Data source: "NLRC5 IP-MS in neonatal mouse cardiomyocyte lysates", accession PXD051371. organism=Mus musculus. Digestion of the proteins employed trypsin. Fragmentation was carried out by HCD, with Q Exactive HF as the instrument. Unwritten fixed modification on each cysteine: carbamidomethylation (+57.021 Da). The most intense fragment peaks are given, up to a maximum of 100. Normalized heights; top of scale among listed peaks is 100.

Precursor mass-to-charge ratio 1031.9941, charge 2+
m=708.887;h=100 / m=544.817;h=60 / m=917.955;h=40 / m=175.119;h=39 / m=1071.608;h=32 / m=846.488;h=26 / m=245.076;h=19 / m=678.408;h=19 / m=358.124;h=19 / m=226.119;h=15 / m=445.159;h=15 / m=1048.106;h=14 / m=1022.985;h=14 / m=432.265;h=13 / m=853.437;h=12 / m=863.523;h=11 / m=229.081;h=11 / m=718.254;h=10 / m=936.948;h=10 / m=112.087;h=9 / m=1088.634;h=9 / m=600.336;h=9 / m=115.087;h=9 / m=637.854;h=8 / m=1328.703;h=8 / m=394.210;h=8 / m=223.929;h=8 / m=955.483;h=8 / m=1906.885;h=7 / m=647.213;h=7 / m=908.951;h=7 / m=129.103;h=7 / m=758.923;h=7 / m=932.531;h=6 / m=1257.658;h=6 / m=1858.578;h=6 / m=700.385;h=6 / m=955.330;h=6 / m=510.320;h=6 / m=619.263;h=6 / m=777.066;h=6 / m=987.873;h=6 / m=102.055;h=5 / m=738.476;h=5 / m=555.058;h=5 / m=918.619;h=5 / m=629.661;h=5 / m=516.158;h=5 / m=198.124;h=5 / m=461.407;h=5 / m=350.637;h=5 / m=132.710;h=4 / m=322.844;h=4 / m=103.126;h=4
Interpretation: [Acetyl]-ADESSDAAGEPQPAPAPVRR
Confidence in the match: high, 90%
Calculated monoisotopic mass: 2061.9716 Da
Share of listed intensity explained: 76%
Species: Mus musculus
Interpreted peaks:
- 175.119: y1
- 863.523: y8
- 1088.634: y10
- 544.817: y10++
- 637.854: y12++
- 708.887: y14++
- 853.437: y17++
- 917.955: y18++
- 229.081: b2
- 358.124: b3
- 445.159: b4
- 647.213: b6
- 718.254: b7
- 510.320: y4-NH3
- 678.408: y6-NH3
- 846.488: y8-NH3
- 1071.608: y10-NH3
- 600.336: y11-H2O++
- 1257.658: y12-NH3
- 1328.703: y13-NH3
- 700.385: y14-NH3++
- 908.951: y18-H2O++
- 1022.985: precursor-H2O++
- 198.124: PQ-CO internal
- 226.119: PQ internal
- 245.076: DE internal
- 394.210: PQPA internal
- 102.055: immonium E
- 112.087: immonium R-NH3